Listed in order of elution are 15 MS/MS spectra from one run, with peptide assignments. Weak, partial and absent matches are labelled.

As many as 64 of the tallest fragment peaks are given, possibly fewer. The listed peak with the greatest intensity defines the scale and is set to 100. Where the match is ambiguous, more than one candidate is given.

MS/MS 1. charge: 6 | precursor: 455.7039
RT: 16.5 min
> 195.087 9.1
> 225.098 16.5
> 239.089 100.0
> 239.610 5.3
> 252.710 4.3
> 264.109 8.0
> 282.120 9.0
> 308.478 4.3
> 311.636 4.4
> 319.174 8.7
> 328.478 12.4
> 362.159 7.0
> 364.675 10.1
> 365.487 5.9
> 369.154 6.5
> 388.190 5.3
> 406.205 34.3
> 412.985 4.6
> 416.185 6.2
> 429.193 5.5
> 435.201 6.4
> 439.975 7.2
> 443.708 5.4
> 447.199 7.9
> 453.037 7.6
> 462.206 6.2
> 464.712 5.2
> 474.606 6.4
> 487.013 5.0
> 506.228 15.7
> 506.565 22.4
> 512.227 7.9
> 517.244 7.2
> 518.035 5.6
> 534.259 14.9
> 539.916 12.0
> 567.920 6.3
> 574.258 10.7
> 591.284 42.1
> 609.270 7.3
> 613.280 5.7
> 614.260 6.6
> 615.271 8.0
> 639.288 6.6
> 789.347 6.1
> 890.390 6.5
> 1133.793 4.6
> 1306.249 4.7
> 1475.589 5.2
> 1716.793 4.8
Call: SGHSGSHHSHTTSQGRSDASHGQSGSR (confidence 90%)
Species: Homo sapiens
Annotated peaks:
mz,ion
319.174,y3+
406.205,y4+
534.259,y5+
591.284,y6+
364.675,y7++
443.708,y9++
506.228,y15+++
539.916,y16+++
282.120,b3+
369.154,b4+
615.271,b18+++
388.190,y4-H2O+
517.244,y5-NH3+
574.258,y6-NH3+
435.201,y9-NH3++
264.109,b3-H2O+
362.159,SHH internal
506.565,y15+++ isotope

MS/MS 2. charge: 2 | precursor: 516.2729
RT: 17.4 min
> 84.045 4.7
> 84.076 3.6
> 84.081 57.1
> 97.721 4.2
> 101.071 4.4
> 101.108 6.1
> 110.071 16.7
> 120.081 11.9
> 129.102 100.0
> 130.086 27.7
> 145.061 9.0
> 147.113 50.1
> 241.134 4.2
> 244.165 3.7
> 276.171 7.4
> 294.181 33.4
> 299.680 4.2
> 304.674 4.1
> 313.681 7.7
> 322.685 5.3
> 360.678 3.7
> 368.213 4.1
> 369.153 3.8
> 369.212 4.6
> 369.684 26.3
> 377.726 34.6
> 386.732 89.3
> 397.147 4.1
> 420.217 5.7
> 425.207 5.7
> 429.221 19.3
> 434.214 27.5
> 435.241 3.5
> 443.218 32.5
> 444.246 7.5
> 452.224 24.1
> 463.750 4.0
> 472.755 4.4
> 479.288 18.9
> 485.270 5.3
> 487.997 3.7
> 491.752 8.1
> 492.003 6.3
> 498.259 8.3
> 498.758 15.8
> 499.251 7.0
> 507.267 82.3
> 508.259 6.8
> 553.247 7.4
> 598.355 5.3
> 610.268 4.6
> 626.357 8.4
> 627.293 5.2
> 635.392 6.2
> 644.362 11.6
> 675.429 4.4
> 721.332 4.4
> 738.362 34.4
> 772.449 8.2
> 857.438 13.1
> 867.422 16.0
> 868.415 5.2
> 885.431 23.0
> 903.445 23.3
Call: SGDHRGKFK (confidence 99%)
Species: Homo sapiens
Annotated peaks:
mz,ion
147.113,y1+
294.181,y2+
635.392,y5+
772.449,y6+
386.732,y6++
444.246,y7++
472.755,y8++
145.061,b2+
397.147,b4+
553.247,b5+
610.268,b6+
738.362,b7+
369.684,b7++
885.431,b8+
443.218,b8++
129.102,y1-H2O+
130.086,y1-NH3+
276.171,y2-H2O+
435.241,y7-H2O++
463.750,y8-H2O++
721.332,b7-NH3+
360.678,b7-H2O++
867.422,b8-H2O+
434.214,b8-H2O++
369.153,a4+
857.438,a8+
507.267,precursor-H2O++
84.081,imm. K-NH3
101.108,imm. K
110.071,imm. H
120.081,imm. F

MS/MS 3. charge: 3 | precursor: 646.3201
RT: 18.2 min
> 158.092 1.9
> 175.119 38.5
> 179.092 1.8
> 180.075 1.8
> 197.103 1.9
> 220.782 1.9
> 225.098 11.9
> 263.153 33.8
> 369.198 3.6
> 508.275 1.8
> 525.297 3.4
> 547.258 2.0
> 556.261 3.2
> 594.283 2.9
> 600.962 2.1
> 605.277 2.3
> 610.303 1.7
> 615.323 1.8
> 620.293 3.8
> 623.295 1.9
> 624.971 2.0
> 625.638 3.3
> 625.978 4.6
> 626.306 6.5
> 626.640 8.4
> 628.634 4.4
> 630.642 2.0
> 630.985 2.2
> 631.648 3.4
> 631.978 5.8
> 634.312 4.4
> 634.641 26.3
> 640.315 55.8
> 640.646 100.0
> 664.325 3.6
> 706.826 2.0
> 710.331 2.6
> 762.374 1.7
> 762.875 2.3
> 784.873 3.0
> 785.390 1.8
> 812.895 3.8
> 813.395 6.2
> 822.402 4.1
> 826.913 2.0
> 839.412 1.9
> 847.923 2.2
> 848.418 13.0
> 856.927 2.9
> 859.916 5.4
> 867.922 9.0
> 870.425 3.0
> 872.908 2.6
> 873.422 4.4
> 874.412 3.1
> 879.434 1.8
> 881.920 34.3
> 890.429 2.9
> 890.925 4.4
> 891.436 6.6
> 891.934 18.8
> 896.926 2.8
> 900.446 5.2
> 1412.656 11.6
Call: HSATGRGQASSAVSDRGHR (confidence 99%)
Species: Homo sapiens
Annotated peaks:
mz,ion
175.119,y1+
369.198,y3+
525.297,y4+
263.153,y4++
640.315,y5+
664.325,y13++
856.927,y17++
900.446,y18++
225.098,b2+
610.303,b6+
556.261,b12++
1412.656,b15+
706.826,b15++
784.873,b16++
813.395,b17++
881.920,b18++
158.092,y1-NH3+
508.275,y4-NH3+
623.295,y5-NH3+
710.331,y6-NH3+
762.374,y15-NH3++
812.895,y16-NH3++
847.923,y17-H2O++
891.436,y18-H2O++
891.934,y18-NH3++
848.418,b9-H2O+
547.258,b12-H2O++
872.908,b18-H2O++
197.103,a2+
640.646,precursor-NH3+++
762.875,y15-NH3++ isotope

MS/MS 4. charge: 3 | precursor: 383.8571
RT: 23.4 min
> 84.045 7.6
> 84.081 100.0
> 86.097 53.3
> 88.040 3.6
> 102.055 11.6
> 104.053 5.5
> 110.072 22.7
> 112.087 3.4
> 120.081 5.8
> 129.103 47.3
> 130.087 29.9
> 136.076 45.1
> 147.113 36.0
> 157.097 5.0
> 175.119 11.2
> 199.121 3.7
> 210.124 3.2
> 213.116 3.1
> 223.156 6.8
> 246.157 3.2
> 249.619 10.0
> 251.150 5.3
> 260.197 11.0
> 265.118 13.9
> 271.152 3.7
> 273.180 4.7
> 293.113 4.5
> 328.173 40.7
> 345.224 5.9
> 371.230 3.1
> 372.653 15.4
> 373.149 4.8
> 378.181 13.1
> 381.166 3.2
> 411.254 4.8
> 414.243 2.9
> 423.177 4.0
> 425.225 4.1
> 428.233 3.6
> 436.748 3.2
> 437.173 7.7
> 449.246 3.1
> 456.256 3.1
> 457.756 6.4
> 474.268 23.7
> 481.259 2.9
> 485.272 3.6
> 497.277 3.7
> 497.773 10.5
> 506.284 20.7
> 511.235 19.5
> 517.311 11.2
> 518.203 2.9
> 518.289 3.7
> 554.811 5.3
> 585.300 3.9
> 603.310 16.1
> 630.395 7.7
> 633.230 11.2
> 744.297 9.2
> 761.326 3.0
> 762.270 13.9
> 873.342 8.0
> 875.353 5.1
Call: KDRDMDELK (confidence 99%)
Species: Homo sapiens
Annotated peaks:
mz,ion
147.113,y1+
260.197,y2+
511.235,y8++
761.326,b6+
381.166,b6++
129.103,y1-H2O+
130.087,y1-NH3+
371.230,y3-H2O+
249.619,b4-NH3++
744.297,b6-NH3+
372.653,b6-NH3++
873.342,b7-NH3+
437.173,b7-NH3++
378.181,precursor-NH3+++
518.203,DRDM internal
84.045,imm. E-H2O
84.081,imm. K-NH3
86.097,imm. L/I
88.040,imm. D
102.055,imm. E
104.053,imm. M
112.087,imm. R-NH3

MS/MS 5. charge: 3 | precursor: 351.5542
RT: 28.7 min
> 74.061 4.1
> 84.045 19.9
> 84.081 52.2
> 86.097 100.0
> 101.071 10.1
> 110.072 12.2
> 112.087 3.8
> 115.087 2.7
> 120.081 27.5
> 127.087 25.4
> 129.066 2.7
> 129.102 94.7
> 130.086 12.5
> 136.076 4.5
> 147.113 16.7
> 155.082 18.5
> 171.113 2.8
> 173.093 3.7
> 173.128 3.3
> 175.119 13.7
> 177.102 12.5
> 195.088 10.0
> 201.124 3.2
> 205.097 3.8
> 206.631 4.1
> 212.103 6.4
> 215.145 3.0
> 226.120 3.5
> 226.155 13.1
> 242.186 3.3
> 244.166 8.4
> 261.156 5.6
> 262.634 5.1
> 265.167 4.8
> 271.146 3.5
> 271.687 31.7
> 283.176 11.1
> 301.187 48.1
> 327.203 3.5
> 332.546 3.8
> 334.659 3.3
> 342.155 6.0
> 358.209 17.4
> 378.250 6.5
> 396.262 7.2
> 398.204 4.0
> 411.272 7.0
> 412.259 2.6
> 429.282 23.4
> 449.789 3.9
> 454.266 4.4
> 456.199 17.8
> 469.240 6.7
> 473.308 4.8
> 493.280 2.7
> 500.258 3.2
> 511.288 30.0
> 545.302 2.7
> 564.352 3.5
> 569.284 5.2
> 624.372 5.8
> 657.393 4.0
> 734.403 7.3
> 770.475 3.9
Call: GPKLDLKGPK (confidence 99%)
Species: Homo sapiens
Annotated peaks:
mz,ion
147.113,y1+
74.061,y1++
244.166,y2+
301.187,y3+
429.282,y4+
215.145,y4++
271.687,y5++
657.393,y6+
770.475,y7+
449.789,y8++
332.546,y9+++
155.082,b2+
283.176,b3+
396.262,b4+
511.288,b5+
624.372,b6+
129.102,y1-H2O+
130.086,y1-NH3+
226.155,y2-H2O+
411.272,y4-H2O+
412.259,y4-NH3+
206.631,y4-NH3++
265.167,b3-H2O+
378.250,b4-H2O+
493.280,b5-H2O+
127.087,a2+
242.186,KL internal
454.266,PKLD internal
84.081,imm. K-NH3
86.097,imm. L/I

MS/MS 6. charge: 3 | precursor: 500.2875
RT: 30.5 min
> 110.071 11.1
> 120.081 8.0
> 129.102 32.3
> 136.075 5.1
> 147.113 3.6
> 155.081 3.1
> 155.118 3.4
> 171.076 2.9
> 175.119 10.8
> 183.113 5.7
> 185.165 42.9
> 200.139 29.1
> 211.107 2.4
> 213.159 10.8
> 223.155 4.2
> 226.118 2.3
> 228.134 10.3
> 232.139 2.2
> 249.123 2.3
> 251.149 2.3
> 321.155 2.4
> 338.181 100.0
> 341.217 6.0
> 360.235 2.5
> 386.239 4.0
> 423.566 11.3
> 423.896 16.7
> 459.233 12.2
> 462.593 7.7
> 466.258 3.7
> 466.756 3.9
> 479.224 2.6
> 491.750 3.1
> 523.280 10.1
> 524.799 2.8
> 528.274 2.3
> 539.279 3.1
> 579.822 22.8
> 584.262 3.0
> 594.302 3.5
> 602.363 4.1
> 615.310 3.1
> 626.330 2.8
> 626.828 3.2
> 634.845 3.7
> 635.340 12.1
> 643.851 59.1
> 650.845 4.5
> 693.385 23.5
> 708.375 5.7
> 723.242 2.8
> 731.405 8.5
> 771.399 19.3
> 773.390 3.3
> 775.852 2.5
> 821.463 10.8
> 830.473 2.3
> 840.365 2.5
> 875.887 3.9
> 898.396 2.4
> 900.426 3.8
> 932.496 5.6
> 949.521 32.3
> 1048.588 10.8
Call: IVQLKPRNPDYR (confidence 99%)
Species: Homo sapiens
Annotated peaks:
mz,ion
175.119,y1+
338.181,y2+
459.233,y7++
523.280,y8++
579.822,y9++
643.851,y10++
693.385,y11++
462.593,y11+++
213.159,b2+
341.217,b3+
321.155,y2-NH3+
900.426,y7-NH3+
634.845,y10-H2O++
635.340,y10-NH3++
185.165,a2+
200.139,VQ-CO internal
228.134,VQ internal
136.075,imm. Y

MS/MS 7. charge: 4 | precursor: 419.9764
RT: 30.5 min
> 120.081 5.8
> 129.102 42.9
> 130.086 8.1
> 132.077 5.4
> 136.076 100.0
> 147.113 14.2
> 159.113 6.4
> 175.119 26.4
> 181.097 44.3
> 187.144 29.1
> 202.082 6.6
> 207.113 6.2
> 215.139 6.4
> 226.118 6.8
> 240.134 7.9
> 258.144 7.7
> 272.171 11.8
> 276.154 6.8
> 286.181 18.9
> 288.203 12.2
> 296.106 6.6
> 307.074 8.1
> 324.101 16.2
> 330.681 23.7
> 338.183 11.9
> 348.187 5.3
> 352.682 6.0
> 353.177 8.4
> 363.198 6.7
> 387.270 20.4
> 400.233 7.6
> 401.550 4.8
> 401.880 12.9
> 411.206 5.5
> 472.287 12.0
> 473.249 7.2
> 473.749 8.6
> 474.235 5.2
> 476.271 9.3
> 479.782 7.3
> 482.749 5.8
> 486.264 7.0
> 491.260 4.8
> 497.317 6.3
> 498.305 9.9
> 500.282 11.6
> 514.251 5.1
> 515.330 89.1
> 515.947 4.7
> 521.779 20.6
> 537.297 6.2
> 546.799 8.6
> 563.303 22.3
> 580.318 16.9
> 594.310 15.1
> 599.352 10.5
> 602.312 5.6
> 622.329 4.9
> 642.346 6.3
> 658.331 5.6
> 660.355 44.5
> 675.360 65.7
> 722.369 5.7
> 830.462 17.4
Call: NQTLQKEIQGHQPR (confidence 90%)
Species: Homo sapiens
Annotated peaks:
mz,ion
175.119,y1+
272.171,y2+
400.233,y3+
594.310,y5+
722.369,y6+
482.749,y8++
546.799,y9++
353.177,y6-NH3++
473.749,y8-H2O++
474.235,y8-NH3++
602.312,y10-NH3++
Probable second peptide in the scan: VSNKGLPSSIEK [z=3] - y1+ 147.113, y2+ 276.154, y4+ 476.271, b5+ 486.264, y5+ 563.303, b6+ 599.352, y6+ 660.355, y8+ 830.462

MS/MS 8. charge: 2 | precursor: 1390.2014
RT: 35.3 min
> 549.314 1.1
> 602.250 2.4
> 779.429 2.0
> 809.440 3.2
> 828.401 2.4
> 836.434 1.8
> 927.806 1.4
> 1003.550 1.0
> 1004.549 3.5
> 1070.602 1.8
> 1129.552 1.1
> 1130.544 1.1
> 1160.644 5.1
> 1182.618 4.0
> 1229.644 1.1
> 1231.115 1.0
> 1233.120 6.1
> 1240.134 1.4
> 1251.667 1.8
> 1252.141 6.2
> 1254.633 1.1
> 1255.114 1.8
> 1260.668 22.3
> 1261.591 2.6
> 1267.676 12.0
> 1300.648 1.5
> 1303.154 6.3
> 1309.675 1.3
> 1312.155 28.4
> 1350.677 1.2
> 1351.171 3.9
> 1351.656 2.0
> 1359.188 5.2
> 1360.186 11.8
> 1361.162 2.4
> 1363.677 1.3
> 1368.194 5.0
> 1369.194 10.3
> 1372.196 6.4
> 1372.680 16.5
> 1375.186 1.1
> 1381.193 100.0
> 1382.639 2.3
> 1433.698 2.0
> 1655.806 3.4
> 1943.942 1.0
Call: SGDRGETGPAGPAGPVGPVGARGPAGPQGPR (confidence 60%); or anything else (confidence 40%)
Annotated peaks:
mz,ion
779.429,y8+
836.434,y9+
1182.618,y27++
1260.668,y28++
602.250,b6+
1943.942,b22+
1254.633,b29++
1303.154,b30++
1251.667,y28-H2O++
1252.141,y28-NH3++
1309.675,y29-NH3++
1381.193,precursor-H2O++

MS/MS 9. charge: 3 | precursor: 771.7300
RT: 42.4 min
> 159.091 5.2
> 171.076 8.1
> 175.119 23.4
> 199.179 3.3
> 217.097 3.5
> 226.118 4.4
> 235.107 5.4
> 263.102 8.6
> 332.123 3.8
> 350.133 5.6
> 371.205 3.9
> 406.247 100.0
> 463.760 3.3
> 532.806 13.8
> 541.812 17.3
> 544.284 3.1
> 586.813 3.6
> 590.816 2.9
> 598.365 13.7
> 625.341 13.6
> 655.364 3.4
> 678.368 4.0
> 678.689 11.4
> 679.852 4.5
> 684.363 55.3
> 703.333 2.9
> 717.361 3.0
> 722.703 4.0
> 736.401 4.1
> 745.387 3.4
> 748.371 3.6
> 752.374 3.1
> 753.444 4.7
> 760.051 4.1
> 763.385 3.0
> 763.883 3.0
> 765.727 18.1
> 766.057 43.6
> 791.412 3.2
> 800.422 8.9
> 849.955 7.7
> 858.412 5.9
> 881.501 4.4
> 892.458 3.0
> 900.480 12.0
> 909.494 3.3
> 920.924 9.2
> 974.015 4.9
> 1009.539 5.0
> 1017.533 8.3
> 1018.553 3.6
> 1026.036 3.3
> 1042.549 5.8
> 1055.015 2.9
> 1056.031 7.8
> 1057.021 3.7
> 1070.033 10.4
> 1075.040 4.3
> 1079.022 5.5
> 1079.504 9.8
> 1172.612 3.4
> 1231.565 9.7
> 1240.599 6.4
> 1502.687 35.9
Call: FDSFTVQYKDRDGRPQVVR (confidence 90%)
Species: Homo sapiens
Annotated peaks:
mz,ion
175.119,y1+
598.365,y5+
406.247,y7++
463.760,y8++
541.812,y9++
1026.036,y17++
684.363,y17+++
722.703,y18+++
263.102,b2+
350.133,b3+
1231.565,b10+
1502.687,b12+
858.412,b14++
1070.033,b18++
909.494,y8-NH3+
532.806,y9-H2O++
590.816,y10-NH3++
800.422,y13-NH3++
849.955,y14-NH3++
900.480,y15-NH3++
974.015,y16-NH3++
1017.533,y17-NH3++
1075.040,y18-NH3++
332.123,b3-H2O+
235.107,a2+
765.727,precursor-H2O+++
766.057,precursor-NH3+++
226.118,PQ internal

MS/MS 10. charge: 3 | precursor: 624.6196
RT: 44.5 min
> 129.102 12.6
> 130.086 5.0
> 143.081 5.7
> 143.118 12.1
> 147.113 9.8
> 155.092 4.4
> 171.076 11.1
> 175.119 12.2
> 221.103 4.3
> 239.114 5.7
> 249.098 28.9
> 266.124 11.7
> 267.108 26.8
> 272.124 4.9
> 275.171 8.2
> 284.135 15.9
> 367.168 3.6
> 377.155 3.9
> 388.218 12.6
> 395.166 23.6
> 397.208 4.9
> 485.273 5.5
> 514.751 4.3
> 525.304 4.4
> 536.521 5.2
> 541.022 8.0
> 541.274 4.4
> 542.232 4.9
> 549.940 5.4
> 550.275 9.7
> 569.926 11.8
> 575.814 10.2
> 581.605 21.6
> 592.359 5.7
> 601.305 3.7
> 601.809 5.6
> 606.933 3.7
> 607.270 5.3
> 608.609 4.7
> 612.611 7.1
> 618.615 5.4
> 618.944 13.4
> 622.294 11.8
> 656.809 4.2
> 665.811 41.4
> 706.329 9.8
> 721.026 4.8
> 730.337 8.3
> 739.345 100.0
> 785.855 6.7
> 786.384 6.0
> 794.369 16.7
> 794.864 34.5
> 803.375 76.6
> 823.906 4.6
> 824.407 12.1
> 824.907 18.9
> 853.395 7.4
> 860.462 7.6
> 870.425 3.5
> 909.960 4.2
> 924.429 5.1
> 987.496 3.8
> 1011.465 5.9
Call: [Acetyl]-SHQFSSQSAFSSMSRR (confidence 90%)
Species: Homo sapiens
Annotated peaks:
mz,ion
175.119,y1+
870.425,y7+
514.751,y9++
622.294,y11++
665.811,y12++
739.345,y13++
803.375,y14++
581.605,y15+++
267.108,b2+
395.166,b3+
542.232,b4+
706.329,y6-NH3+
853.395,y7-NH3+
924.429,y8-NH3+
1011.465,y9-NH3+
656.809,y12-H2O++
730.337,y13-H2O++
794.369,y14-H2O++
794.864,y14-NH3++
249.098,b2-H2O+
377.155,b3-H2O+
239.114,a2+
367.168,a3+
618.615,precursor-H2O+++
618.944,precursor-NH3+++
266.124,HQ internal

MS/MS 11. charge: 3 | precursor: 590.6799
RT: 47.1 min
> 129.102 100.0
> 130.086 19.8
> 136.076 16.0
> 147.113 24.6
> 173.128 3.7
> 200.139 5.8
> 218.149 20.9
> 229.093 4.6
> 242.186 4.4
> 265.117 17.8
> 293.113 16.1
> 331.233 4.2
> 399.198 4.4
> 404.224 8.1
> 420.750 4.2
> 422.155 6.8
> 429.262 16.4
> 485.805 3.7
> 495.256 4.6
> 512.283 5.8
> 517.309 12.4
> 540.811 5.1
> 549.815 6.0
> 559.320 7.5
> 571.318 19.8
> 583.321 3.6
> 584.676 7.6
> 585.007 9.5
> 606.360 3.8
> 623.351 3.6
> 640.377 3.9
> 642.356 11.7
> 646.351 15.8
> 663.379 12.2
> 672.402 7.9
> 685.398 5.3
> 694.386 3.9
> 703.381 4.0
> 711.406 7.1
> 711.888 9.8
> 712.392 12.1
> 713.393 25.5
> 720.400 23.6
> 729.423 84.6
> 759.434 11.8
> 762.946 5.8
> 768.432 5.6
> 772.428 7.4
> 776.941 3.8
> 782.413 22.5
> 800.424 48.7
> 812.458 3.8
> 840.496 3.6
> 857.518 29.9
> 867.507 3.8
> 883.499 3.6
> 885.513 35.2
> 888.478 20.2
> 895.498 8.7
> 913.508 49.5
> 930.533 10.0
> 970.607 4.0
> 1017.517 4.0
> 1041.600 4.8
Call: ISRVDAASLKGLNNLAK (confidence 99%)
Species: Homo sapiens
Annotated peaks:
mz,ion
147.113,y1+
218.149,y2+
331.233,y3+
559.320,y5+
672.402,y6+
729.423,y7+
857.518,y8+
429.262,y8++
970.607,y9+
485.805,y9++
571.318,b5+
642.356,b6+
713.393,b7+
800.424,b8+
913.508,b9+
1041.600,b10+
549.815,b11++
606.360,b12++
663.379,b13++
720.400,b14++
776.941,b15++
812.458,b16++
129.102,y1-H2O+
130.086,y1-NH3+
200.139,y2-H2O+
712.392,y7-NH3+
840.496,y8-NH3+
420.750,y8-NH3++
782.413,b8-H2O+
895.498,b9-H2O+
540.811,b11-H2O++
711.888,b14-NH3++
768.432,b15-NH3++
173.128,a2+
685.398,a7+
772.428,a8+
584.676,precursor-H2O+++
585.007,precursor-NH3+++
885.513,precursor++
229.093,NN internal
242.186,LK internal
399.198,GLNN internal

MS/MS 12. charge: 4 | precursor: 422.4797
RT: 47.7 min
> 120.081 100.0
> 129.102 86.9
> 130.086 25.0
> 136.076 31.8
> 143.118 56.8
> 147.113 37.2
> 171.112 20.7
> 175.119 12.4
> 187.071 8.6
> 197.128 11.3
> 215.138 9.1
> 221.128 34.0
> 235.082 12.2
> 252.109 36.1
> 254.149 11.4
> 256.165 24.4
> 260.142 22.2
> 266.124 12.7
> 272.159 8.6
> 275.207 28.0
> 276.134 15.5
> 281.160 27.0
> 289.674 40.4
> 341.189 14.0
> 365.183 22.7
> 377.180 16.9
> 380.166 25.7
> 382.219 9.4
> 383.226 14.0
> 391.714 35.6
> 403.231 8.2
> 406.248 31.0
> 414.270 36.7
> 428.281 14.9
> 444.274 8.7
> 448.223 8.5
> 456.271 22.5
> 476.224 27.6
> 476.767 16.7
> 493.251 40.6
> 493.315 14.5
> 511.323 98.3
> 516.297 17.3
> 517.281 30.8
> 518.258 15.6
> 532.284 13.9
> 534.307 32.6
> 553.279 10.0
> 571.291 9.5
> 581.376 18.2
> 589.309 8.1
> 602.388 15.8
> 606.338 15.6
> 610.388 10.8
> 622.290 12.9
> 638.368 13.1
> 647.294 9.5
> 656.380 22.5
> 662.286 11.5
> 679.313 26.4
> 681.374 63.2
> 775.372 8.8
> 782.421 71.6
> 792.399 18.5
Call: LNHQLEGLTFQMKK (confidence 99%)
Species: Homo sapiens
Annotated peaks:
mz,ion
147.113,y1+
275.207,y2+
406.248,y3+
534.307,y4+
681.374,y5+
341.189,y5++
782.421,y6+
391.714,y6++
476.767,y8++
493.251,b4+
606.338,b5+
792.399,b7+
129.102,y1-H2O+
130.086,y1-NH3+
516.297,y4-H2O+
517.281,y4-NH3+
532.284,y9-H2O++
476.224,b4-NH3+
589.309,b5-NH3+
775.372,b7-NH3+
254.149,GLT-H2O internal
272.159,GLT internal
377.180,TFQ internal
380.166,NHQ internal
120.081,imm. F
Probable second peptide in the scan: LKSVPMVPPGIK [z=3] - y4+ 414.270, y5+ 511.323, y6+ 610.388, b6+ 656.380

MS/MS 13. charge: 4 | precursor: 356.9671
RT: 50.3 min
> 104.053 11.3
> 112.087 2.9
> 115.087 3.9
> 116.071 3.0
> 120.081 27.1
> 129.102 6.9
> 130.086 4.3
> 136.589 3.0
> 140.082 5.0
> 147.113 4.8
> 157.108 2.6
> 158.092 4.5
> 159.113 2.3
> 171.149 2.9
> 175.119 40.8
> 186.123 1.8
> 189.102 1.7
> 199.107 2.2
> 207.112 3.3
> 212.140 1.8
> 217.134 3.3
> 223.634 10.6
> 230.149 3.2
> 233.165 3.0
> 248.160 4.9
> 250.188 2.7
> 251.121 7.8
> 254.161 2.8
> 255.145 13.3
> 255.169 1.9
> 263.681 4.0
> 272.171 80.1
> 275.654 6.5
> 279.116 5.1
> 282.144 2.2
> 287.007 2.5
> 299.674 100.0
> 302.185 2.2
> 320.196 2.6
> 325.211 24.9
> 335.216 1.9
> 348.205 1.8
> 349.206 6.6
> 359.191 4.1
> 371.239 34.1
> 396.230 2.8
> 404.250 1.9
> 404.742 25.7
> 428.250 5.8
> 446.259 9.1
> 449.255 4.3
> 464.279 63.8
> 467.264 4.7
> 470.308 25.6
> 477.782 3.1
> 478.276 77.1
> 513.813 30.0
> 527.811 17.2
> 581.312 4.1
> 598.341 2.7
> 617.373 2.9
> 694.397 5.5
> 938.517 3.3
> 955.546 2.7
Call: LRRGDLPFVVPR (confidence 99%)
Species: Homo sapiens
Annotated peaks:
mz,ion
175.119,y1+
272.171,y2+
136.589,y2++
371.239,y3+
186.123,y3++
470.308,y4+
617.373,y5+
598.341,b5+
299.674,b5++
404.742,b7++
955.546,b8+
478.276,b8++
527.811,b9++
157.108,y1-H2O+
158.092,y1-NH3+
254.161,y2-H2O+
255.145,y2-NH3+
349.206,y6-NH3++
581.312,b5-NH3+
694.397,b6-NH3+
396.230,b7-NH3++
938.517,b8-NH3+
112.087,imm. R-NH3
120.081,imm. F

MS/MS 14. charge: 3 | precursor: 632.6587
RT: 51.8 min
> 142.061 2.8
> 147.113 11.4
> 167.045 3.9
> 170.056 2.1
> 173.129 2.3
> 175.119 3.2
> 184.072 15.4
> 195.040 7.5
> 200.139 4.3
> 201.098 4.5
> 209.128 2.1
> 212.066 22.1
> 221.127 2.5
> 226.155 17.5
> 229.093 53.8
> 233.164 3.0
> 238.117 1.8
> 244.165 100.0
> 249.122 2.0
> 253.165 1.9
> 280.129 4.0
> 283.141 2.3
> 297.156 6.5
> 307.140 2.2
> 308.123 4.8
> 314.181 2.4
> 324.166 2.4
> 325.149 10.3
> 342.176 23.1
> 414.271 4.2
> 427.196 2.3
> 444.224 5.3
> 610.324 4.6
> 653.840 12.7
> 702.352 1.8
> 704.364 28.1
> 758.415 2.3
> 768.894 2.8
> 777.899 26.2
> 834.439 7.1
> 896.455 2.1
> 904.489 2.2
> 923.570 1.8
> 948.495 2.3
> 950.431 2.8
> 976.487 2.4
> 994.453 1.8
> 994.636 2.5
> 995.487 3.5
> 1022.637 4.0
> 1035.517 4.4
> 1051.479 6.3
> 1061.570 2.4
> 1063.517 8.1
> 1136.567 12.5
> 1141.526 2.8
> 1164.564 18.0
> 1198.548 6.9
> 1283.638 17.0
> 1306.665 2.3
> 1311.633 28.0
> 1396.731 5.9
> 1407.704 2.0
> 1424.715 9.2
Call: NNLFTSSAGYRAAEGIPK (confidence 99%)
Species: Homo sapiens
Annotated peaks:
mz,ion
147.113,y1+
244.165,y2+
414.271,y4+
1061.570,y10+
610.324,y12++
1306.665,y13+
653.840,y13++
704.364,y14++
777.899,y15++
834.439,y16++
229.093,b2+
342.176,b3+
226.155,y2-H2O+
768.894,y15-H2O++
212.066,b2-NH3+
324.166,b3-H2O+
325.149,b3-NH3+
201.098,a2+
314.181,a3+
221.127,FT-CO internal
249.122,FT internal

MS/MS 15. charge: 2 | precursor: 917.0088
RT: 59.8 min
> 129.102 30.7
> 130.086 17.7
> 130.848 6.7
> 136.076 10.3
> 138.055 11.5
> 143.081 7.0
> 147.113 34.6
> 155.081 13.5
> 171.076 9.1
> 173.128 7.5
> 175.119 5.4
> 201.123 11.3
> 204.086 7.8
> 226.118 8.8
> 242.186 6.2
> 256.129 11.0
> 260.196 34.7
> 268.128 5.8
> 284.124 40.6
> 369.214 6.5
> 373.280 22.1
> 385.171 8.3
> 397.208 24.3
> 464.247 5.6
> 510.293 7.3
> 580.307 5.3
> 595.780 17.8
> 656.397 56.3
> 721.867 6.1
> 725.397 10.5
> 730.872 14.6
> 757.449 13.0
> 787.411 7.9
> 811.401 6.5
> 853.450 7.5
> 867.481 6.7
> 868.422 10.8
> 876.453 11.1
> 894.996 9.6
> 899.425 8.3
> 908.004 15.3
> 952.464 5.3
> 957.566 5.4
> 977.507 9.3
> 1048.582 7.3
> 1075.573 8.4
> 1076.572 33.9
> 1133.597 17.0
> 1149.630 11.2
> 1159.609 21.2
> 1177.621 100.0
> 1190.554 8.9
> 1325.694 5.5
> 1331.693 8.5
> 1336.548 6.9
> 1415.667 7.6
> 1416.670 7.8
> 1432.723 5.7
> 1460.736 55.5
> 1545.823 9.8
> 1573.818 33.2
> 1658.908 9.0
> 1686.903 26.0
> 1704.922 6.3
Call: VTFSGLRDTVTPGELLK (confidence 99%)
Species: Homo sapiens
Annotated peaks:
mz,ion
147.113,y1+
260.196,y2+
373.280,y3+
656.397,y6+
757.449,y7+
957.566,y9+
867.481,y16++
201.123,b2+
876.453,b8+
977.507,b9+
1076.572,b10+
1177.621,b11+
1331.693,b13+
1460.736,b14+
730.872,b14++
1573.818,b15+
787.411,b15++
1686.903,b16+
129.102,y1-H2O+
130.086,y1-NH3+
242.186,y2-H2O+
1159.609,b11-H2O+
580.307,b11-H2O++
721.867,b14-H2O++
173.128,a2+
1048.582,a10+
1149.630,a11+
1545.823,a15+
1658.908,a16+
908.004,precursor-H2O++
155.081,PG internal
256.129,TPG internal
284.124,PGE internal
385.171,TPGE internal
397.208,PGEL internal
510.293,PGELL internal

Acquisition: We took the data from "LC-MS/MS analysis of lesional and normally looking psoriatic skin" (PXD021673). The sample under study is from Homo sapiens. Punch biopsies homogenised in liquid nitrogen, SDC lysis with TCEP/chloroacetamide, trypsin digestion, SDB-RPS StageTip cleanup; nano-LC on C18 column (55 min gradient), Q Exactive Plus DDA with HCD, label-free MaxQuant quantification. Conditions of this sample: material: healthy skin; clinical group: healthy volunteer. The proteins were cleaved with trypsin. Fragmentation by HCD.